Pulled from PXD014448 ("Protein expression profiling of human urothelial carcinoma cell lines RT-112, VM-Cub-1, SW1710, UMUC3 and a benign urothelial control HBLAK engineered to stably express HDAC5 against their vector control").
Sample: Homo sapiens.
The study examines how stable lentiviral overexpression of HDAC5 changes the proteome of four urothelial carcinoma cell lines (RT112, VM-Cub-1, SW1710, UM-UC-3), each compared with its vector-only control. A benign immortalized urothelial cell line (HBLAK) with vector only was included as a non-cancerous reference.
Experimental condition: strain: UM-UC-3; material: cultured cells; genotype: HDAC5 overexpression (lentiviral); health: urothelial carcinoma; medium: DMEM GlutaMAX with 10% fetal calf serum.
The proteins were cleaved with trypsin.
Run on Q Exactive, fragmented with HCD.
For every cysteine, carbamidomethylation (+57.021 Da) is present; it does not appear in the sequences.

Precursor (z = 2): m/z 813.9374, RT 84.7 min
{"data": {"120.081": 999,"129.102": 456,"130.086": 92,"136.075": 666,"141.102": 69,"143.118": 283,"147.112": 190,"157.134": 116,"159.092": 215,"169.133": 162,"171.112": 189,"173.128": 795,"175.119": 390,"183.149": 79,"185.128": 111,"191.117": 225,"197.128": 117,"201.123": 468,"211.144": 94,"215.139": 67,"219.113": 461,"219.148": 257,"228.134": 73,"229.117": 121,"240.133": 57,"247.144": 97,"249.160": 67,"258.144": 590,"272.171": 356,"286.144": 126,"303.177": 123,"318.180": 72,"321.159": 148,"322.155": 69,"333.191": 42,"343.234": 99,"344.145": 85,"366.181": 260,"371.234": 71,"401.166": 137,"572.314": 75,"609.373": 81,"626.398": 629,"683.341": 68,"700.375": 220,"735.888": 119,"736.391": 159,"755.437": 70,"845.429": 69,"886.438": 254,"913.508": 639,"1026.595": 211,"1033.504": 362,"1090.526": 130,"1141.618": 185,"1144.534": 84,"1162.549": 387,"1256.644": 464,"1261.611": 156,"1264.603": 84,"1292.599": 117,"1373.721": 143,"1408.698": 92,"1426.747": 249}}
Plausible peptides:
1. TVGIDDLTGEPLIQR (99%)
Theoretical neutral mass: 1625.8625 Da
Backbone bonds with an ion: 10 of 14
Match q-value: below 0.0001
From protein: GTP:AMP phosphotransferase AK3, mitochondrial (AK3, Q9UIJ7)
Residues: 147-161
Residues the ladder does not order: T1-V2, T8-G9, P11-I13
Peak labels: {"173.128": "a2", "175.119": "y1", "201.123": "b2", "240.133": "b3-H2O", "258.144": "b3", "303.177": "y2", "344.145": "internal-IDD", "401.166": "internal-GIDD", "609.373": "y5-NH3", "626.398": "y5", "755.437": "y6", "913.508": "y8", "1026.595": "y9", "1141.618": "y10", "1256.644": "y11", "1426.747": "y13"}